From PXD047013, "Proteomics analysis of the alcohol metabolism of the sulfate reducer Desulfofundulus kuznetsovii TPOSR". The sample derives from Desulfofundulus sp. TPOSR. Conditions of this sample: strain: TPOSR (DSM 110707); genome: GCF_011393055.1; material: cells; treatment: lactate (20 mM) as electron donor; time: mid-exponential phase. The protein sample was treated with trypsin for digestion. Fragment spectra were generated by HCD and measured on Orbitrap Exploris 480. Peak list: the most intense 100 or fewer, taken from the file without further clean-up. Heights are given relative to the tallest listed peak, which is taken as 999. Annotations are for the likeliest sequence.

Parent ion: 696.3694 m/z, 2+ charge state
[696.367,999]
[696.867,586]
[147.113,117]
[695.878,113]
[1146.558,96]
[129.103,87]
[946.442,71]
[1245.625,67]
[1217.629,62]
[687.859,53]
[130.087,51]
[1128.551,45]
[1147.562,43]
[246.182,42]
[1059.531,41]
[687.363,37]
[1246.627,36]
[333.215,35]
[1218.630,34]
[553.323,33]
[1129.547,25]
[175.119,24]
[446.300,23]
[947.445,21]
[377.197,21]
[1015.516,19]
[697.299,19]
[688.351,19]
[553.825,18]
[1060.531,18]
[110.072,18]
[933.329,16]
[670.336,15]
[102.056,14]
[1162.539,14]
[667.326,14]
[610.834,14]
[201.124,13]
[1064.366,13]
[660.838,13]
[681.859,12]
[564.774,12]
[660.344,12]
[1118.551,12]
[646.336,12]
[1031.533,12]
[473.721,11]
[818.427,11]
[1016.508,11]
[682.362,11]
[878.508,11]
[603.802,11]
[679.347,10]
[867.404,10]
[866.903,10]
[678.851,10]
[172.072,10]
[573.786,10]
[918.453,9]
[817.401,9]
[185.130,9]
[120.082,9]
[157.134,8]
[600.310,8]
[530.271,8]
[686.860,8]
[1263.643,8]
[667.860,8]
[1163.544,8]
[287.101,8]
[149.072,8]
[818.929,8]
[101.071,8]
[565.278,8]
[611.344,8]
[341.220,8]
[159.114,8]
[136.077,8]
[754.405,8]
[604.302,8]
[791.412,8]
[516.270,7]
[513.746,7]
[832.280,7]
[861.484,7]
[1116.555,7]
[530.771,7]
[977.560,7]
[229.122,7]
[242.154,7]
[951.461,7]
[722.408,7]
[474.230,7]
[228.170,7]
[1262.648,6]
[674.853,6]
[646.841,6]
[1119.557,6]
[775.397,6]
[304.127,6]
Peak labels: parent 2+ (696.367) | parent 2+ 13C (696.867) | y1 (147.113) | b10 (1146.558) | y1-H2O (129.103) | b8 (946.442) | b11 (1245.625) | a11 (1217.629) | parent-NH3 2+ (687.859) | y1-NH3 (130.087) | b10-H2O (1128.551) | b10 13C (1147.562) | y2 (246.182) | b9 (1059.531) | parent-H2O 2+ (687.363) | b11 13C (1246.627) | y3 (333.215) | a11 13C (1218.630) | y9 2+ (553.323) | b10-H2O 13C (1129.547) | y4 (446.300) | b8 13C (947.445) | y9 2+ 13C (553.825) | b9 13C (1060.531) | b6 (670.336) | immonium E (102.056) | y10 2+ (610.834) | int LS (201.124) | b10-H2O 2+ (564.774) | a9 (1031.533) | b8 2+ (473.721) | y7 (878.508) | b2 (172.072) | b10 2+ (573.786) | a8 (918.453) | b7 (817.401) | immonium F (120.082) | b9 2+ (530.271) | y11 2+ (667.860) | b3 (287.101) | immonium Q (101.071) | b10-H2O 2+ 13C (565.278) | y7-NH3 (861.484) | b9 2+ 13C (530.771) | y8 (977.560) | y6 (722.408) | y2-H2O (228.170)
Candidate sequences:
1) GNDQVRFELSVK	0.99
Mods: none; Molecular formula: C60H98N18O20; Monoisotopic mass: 1390.7205 Da; Error: +2.7 ppm; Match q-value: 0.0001